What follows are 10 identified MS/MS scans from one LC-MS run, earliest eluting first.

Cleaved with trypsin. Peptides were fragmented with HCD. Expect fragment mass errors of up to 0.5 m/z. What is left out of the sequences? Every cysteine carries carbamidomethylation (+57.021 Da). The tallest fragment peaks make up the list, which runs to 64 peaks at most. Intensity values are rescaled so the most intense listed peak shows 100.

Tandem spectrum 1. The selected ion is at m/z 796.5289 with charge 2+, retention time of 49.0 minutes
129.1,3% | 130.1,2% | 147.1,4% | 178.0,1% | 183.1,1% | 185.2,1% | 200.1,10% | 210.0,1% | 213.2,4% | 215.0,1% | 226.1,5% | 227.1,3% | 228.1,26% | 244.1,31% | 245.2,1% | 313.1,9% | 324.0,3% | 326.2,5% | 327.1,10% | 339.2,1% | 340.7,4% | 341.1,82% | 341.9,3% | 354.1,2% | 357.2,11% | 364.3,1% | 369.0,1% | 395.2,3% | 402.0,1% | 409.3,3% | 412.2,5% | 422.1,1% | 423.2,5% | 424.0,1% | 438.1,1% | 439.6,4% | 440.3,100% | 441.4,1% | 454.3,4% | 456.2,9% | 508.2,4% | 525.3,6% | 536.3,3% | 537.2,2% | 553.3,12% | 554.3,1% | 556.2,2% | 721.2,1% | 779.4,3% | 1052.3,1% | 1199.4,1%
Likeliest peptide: KLVLVLNKIDLVPK - 0.90
PTMs: none | Measured neutral mass: 1591.043 Da | Order taken from the database: K1-V3, L6-D10, L11-V12
Peak labels: y1-H2O 129.1; y1 147.1; y2-H2O 226.1; y2 244.1; a3 313.1; b3-NH3 324.0; y3-NH3 326.2; b3 341.1; b4 454.3; y4 456.2; a5 525.3; b5-NH3 536.3; b5 553.3

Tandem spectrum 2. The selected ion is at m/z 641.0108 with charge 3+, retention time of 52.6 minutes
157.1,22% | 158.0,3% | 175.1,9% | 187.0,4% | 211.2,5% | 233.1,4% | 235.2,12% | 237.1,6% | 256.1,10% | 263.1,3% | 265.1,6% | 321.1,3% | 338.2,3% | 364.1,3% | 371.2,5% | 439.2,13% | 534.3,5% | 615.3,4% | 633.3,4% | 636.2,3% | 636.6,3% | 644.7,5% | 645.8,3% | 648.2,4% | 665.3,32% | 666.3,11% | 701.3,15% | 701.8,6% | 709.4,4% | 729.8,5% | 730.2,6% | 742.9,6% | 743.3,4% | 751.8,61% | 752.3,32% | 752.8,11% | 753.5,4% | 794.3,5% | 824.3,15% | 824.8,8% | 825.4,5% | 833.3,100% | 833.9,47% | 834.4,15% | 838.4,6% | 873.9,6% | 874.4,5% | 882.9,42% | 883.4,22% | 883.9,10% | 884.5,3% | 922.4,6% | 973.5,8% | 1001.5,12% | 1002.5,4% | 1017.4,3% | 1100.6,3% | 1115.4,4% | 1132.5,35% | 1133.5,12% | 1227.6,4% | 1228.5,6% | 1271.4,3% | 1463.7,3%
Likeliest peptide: GVVYTIRPLQEPETYR - 0.99
PTMs: none | Measured neutral mass: 1920.011 Da | Order taken from the database: G1-V2, P8-L9, P12-E13
Peak labels: b2 157.1; y1 175.1; b3 256.1; y2-NH3 321.1; y2 338.2; y3 439.2; b6-H2O 615.3; b6 633.3; y10 2+ 644.7; y5-NH3 648.2; y5 665.3; y5 M+1 666.3; y11 2+ 701.3; y12-H2O 2+ 742.9; y12 2+ 751.8; y6 794.3; y13-H2O 2+ 824.3; y13 2+ 833.3; y14 2+ 882.9; y7 922.4; y9 1132.5; y9 M+1 1133.5

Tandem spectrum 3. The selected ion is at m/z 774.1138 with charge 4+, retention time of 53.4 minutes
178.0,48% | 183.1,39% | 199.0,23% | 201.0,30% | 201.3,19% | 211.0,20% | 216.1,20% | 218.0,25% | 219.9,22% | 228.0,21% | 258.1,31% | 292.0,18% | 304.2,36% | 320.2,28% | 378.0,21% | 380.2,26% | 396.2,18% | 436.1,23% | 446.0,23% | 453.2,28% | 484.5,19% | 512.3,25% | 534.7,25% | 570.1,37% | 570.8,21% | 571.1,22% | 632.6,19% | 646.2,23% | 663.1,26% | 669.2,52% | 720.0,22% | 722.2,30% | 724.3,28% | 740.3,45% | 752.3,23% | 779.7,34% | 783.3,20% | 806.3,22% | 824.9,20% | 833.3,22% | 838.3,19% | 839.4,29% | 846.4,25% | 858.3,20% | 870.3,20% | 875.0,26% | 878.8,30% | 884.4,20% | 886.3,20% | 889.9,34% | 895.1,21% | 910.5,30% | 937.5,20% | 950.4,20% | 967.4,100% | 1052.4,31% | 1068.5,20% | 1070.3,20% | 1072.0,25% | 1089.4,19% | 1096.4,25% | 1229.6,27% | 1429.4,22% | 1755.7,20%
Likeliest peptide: [+42.0106]-AEPLLSEYQHQPQTSNCTGAVAVHEER - 0.90
PTMs: acetylation on the N-terminus | Measured neutral mass: 3092.426 Da | Order taken from the database: A1-L4, L5-Q11, P12-T14, S15-C17, H24-E25, E26-R27
Peak labels: y2 304.2; b4 453.2; y9 2+ 484.5; y10 2+ 534.7; y4 570.1; y5 669.2; y6 740.3; b14 2+ 833.3; y7 839.4; y16 2+ 878.8; y8 910.5; y9-NH3 950.4; y9 967.4; y10 1068.5; y13 1429.4; y16 1755.7

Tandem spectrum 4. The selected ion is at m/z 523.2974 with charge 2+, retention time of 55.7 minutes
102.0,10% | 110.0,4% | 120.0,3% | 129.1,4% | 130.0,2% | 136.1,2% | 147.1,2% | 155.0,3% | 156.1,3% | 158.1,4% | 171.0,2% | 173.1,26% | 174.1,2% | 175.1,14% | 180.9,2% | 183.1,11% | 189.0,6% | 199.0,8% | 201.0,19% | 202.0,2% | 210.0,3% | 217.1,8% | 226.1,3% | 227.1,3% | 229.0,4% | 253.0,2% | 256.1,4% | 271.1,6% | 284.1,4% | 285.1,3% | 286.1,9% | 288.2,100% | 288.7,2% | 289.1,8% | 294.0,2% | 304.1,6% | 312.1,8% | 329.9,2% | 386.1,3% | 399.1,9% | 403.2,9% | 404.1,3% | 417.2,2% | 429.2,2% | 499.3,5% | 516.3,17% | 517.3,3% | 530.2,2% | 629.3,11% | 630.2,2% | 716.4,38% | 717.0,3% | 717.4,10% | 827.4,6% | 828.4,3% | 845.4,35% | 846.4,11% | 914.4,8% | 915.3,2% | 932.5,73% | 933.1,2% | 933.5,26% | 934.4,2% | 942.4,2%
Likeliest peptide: ISESILDLR - 0.99
PTMs: none | Measured neutral mass: 1044.580 Da | Order taken from the database: none
Peak labels: y1-NH3 158.1; a2 173.1; y1 175.1; b2-H2O 183.1; b2 201.0; y2-NH3 271.1; y2 288.2; b3-H2O 312.1; y3-NH3 386.1; b4-H2O 399.1; y3 403.2; y3 M+1 404.1; b4 417.2; y4-NH3 499.3; y4 516.3; y4 M+1 517.3; b5 530.2; y5 629.3; y5 M+1 630.2; y6 716.4; y7-H2O 827.4; y7 845.4; y7 M+1 846.4; y8-H2O 914.4; y8-H2O M+1 915.3; y8 932.5

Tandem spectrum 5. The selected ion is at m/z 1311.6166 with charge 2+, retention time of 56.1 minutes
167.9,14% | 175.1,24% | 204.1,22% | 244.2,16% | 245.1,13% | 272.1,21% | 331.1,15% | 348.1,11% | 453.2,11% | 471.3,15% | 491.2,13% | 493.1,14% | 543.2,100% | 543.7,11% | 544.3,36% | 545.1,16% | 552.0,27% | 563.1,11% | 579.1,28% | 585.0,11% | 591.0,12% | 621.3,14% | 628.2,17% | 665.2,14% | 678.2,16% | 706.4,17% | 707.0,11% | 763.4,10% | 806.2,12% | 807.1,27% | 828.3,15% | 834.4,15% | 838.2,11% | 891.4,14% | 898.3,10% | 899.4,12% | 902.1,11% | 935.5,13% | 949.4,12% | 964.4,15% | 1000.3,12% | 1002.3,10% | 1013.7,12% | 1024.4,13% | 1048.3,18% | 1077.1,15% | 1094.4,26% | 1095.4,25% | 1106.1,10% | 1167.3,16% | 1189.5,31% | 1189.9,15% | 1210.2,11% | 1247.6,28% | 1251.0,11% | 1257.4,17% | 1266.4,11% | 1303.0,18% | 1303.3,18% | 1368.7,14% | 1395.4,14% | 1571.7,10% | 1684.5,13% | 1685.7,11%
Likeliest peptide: EDAHVLYSSEAFPTNFRDPEAAR - 0.90
PTMs: none | Measured neutral mass: 2621.219 Da | Order taken from the database: E1-D2, A3-H4, E10-D18, P19-A22
Peak labels: y1 175.1; b4 453.2; y5 543.2; b5 552.0; b6 665.2; b7 828.3; b9 1002.3; y21 2+ 1189.5

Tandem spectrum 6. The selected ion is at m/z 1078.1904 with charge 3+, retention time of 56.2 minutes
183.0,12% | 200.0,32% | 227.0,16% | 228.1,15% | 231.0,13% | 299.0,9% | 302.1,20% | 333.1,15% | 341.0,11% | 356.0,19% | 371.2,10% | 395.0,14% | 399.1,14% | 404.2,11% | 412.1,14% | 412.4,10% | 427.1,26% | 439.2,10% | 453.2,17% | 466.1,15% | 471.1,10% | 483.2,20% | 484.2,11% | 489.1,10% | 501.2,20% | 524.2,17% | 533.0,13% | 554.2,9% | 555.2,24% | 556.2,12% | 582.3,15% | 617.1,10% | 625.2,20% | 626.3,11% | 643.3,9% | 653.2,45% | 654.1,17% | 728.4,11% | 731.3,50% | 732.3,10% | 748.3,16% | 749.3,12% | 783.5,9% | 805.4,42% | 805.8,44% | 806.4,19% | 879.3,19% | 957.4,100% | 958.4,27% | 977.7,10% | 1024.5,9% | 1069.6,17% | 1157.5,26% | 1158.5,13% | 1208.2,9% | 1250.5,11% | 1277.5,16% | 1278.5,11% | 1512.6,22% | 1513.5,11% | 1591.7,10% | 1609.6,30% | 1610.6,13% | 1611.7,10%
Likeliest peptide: AQTEAVQLEVKPEEAPPEEAEPEPTEAWK - 0.90
PTMs: none | Measured neutral mass: 3231.549 Da | Order taken from the database: A1-Q2, T3-A5, V6-Q7, L8-V10, K11-A15, P17-E19, A20-E21, P22-E23, P24-E26, W28-K29
Peak labels: b2-NH3 183.0; b2 200.0; y2 333.1; y3 404.2; b5-H2O 483.2; b5 501.2; b6-H2O 582.3; b7 728.4; y6 731.3; y6 M+1 732.3; y14 2+ 805.8; y8 957.4; y8 M+1 958.4; b10 1069.6; y10 1157.5; y10 M+1 1158.5; y13 1512.6; y13 M+1 1513.5; y14-H2O 1591.7; y14 1609.6; y14 M+1 1610.6

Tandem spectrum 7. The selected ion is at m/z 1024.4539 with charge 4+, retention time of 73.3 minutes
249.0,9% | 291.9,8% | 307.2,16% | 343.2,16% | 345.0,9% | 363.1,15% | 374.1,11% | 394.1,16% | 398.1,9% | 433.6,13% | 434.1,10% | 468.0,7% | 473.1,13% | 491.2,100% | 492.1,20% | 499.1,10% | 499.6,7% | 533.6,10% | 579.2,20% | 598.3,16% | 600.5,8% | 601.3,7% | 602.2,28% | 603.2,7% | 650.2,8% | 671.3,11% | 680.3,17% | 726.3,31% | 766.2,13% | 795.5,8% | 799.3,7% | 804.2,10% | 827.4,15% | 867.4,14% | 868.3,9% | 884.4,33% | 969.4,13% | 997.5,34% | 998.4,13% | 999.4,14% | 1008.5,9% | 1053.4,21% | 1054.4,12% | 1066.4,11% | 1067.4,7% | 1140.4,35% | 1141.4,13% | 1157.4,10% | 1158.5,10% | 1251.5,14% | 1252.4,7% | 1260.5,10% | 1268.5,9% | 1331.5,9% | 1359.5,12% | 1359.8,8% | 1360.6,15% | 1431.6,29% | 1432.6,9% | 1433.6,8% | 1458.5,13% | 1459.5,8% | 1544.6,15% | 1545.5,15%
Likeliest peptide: RADPSAQTGICMAVEGDNCVFDGVIYQSGETFQPSCK - 0.99
PTMs: only the fixed ones | Measured neutral mass: 4093.786 Da | Order taken from the database: R1-D3, P4-A6, M12-A13, E15-V24, G29-E30, F32-Q33, C36-K37
Peak labels: y2 307.2; b3 343.2; y3 394.1; y4-H2O 473.1; y4 491.2; y4 M+1 492.1; b11 2+ 579.2; b6 598.3; y5-NH3 602.2; y5-NH3 M+1 603.2; b13 2+ 680.3; b7 726.3; y6 766.2; a8 799.3; b8 827.4; y7 867.4; y7 M+1 868.3; b9 884.4; a10 969.4; b10 997.5; b10 M+1 998.4; b19-H2O 2+ 1008.5; y9 1053.4; y9 M+1 1054.4; y10 1140.4; y10 M+1 1141.4; b11 1157.4; y11-NH3 1251.5; y11-NH3 M+1 1252.4; a12 1260.5; y11 1268.5; b13 1359.5; y12 1431.6; y12 M+1 1432.6; b14 1458.5; b14 M+1 1459.5; y13 1544.6; y13 M+1 1545.5

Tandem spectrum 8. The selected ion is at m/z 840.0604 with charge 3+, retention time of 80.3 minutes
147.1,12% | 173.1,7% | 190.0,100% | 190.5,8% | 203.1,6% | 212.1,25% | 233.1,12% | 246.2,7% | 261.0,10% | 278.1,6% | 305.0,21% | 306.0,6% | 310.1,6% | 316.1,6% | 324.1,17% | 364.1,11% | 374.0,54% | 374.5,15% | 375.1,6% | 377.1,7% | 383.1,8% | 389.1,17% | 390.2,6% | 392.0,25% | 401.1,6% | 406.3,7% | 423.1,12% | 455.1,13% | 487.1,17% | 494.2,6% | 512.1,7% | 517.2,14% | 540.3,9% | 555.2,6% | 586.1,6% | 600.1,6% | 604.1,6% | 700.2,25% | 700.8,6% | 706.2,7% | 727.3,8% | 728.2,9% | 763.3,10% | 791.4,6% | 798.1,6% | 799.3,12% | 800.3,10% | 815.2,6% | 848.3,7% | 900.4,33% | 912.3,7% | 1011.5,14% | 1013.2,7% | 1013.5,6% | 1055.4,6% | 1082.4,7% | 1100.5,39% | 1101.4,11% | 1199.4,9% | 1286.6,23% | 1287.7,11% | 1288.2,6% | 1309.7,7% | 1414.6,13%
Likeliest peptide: [+42.0106]-M[+15.9949]DSLPNPYQQSVSLTVCYMVK - 0.99
PTMs: acetylation on the N-terminus and oxidation on M1 | Measured neutral mass: 2517.159 Da | Order taken from the database: L4-Q9
Peak labels: y1 147.1; b1 190.0; y2 246.2; b2 305.0; a3 364.1; b3-H2O 374.0; y3 377.1; b3 392.0; b4-H2O 487.1; y4 540.3; y10 2+ 600.1; y5 700.2; b12-H2O 2+ 700.8; y13-NH3 2+ or y13-H2O 2+ 763.3; y6 799.3; y7 900.4; y8 1013.5; y9-H2O 1082.4; y9 1100.5; y9 M+1 1101.4; y11 1286.6; y11 M+1 1287.7; y12 1414.6

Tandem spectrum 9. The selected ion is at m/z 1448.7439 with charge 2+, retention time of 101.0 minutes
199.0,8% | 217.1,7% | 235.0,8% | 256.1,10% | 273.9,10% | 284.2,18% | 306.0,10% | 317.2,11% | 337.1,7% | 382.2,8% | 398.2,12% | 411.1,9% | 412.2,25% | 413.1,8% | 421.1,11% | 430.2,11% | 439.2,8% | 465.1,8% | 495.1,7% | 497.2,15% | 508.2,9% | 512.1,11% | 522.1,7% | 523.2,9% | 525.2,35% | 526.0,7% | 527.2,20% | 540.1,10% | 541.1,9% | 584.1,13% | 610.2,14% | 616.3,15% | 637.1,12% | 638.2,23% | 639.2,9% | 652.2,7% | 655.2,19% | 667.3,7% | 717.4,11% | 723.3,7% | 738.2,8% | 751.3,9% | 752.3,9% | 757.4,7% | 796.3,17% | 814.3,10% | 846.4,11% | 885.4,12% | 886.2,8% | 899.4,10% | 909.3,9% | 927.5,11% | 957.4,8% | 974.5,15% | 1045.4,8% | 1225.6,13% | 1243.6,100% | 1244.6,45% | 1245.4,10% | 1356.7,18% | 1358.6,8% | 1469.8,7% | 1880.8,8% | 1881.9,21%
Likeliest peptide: DTGFYAFTLPADQIIPTAQETWLGLK - 0.99
PTMs: none | Measured neutral mass: 2895.473 Da | Order taken from the database: D1-T2, F7-L9, P10-Q13, P16-T17, G24-K26
Peak labels: b2-H2O 199.0; b2 217.1; b3-H2O 256.1; b3 273.9; y3 317.2; y4-H2O 412.2; y4-H2O M+1 413.1; b4 421.1; y4 430.2; b5 584.1; y5 616.3; b6-H2O 637.1; b6 655.2; y6 717.4; y7 846.4; b8-H2O 885.4; b8-H2O M+1 886.2; y8-NH3 957.4; y8 974.5; y9 1045.4; y11-H2O 1225.6; y11 1243.6; y11 M+1 1244.6; y12 1356.7; y13 1469.8; y17 1880.8

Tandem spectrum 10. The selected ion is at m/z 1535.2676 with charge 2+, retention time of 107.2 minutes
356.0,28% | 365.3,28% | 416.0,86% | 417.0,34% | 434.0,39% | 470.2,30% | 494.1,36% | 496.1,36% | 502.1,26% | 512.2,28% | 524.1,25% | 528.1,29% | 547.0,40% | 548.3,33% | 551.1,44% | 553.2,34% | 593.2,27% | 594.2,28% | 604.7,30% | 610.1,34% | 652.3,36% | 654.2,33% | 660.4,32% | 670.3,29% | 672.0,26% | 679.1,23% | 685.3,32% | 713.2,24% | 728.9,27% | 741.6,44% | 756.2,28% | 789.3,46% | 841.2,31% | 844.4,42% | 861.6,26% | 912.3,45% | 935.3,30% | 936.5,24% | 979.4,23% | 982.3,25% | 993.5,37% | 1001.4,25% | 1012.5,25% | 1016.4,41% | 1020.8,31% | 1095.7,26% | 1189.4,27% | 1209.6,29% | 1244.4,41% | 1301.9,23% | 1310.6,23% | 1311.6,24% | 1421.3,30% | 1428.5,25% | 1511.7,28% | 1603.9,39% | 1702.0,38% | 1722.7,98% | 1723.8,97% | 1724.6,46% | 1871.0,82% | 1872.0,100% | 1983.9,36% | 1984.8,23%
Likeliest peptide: CWSIIENLAIFPDTVTGSEFSSLVEVR - 0.90
PTMs: only the fixed ones | Measured neutral mass: 3068.521 Da | Order taken from the database: C1-S3, E6-L8, A9-I10, P12-D13, T14-V15, G17-F20, S21-L23, V24-R27
Peak labels: b3-H2O 416.0; b3 434.0; y4 502.1; b4 547.0; b5 660.4; y6-NH3 685.3; y14 2+ 756.2; y7 789.3; y17 2+ 935.3; b8 1016.4; y11 1209.6; y12 1310.6; y12 M+1 1311.6; y16 1722.7; y16 M+1 1723.8